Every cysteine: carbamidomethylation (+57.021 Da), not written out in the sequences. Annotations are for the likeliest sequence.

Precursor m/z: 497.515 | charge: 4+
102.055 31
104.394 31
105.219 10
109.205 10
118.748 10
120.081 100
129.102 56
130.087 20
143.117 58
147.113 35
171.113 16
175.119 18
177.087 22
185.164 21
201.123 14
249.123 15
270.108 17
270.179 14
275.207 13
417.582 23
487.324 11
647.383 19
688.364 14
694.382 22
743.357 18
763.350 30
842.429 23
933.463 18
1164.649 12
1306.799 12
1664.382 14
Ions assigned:
* 102.055 = imm(E)
* 175.119 = y_1
* 743.357 = b_7
* 763.350 = y_6
* 842.429 = b_8
* 933.463 = y_8
Match: KGDELEAVVLGIDTDKER
Confidence: high, 90%
Calculated mass: 1986.0269 Da
Bond coverage: 5 of 17
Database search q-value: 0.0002
Protein: 30S ribosomal protein S1 (rpsA, A0ABR4RBB5)
Location: 421-438
Measured neutral mass: 1986.031 Da

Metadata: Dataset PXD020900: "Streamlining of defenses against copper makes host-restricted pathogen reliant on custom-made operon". organism=Bordetella bronchiseptica. Digestion of the proteins employed trypsin. Spectra were acquired on Q Exactive.